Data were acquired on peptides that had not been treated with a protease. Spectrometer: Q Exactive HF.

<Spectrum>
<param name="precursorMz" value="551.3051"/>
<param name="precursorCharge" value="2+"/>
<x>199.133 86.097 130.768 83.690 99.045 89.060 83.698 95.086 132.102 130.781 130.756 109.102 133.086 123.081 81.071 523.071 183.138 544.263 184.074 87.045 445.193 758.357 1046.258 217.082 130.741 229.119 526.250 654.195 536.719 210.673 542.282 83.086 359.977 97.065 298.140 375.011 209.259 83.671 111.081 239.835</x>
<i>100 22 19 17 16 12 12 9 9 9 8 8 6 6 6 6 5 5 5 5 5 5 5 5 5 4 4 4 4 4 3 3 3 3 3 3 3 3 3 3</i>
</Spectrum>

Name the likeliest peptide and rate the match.
SEVEVVDLVL 0.99

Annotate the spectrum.
132.10 is y1 +L | 217.08 is b2 +SE | 445.19 is b4 +VE | 544.26 is b5 +V | 758.36 is b7 +VD | 298.14 is b3-H2O | 526.25 is b5-H2O | 86.10 is imm. L/I